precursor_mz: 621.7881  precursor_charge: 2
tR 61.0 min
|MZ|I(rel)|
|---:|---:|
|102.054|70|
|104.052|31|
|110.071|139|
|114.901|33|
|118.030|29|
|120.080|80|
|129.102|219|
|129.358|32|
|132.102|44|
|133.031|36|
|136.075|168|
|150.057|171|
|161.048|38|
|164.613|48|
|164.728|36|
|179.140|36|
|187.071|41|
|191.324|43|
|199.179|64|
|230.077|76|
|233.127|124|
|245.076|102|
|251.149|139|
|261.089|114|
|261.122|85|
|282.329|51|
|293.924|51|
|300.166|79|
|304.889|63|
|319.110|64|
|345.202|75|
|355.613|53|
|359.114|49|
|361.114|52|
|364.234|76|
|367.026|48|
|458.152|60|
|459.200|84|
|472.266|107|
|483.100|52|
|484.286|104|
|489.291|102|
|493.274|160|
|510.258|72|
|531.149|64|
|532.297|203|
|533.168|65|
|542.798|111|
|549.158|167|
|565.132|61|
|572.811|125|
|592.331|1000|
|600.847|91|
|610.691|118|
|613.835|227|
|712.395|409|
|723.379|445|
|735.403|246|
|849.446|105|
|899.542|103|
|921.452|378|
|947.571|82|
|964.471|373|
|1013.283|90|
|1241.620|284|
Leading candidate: HLIEEINDEM
Probability: 99%
Could also be: none
Modified residues: none; Formula: C52H83N13O20S; Calculated monoisotopic mass: 1241.5598 Da; Matched intensity: 20%; Cleavages seen: 7 of 9; Neutral mass: 1241.562 Da; Order taken from the database: H1-L2, E5-I6
Marked peaks: 150.057 (y1), 251.149 (b2), 364.234 (b3), 493.274 (b4), 735.403 (b6), 849.446 (b7), 964.471 (b8), 261.089 (y2-H2O), 102.054 (E immonium), 104.052 (M immonium), 110.071 (H immonium)

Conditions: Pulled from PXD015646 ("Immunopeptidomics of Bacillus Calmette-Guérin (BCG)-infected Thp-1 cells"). Undigested sample; no protease applied. The instrument used was Orbitrap Fusion Lumos.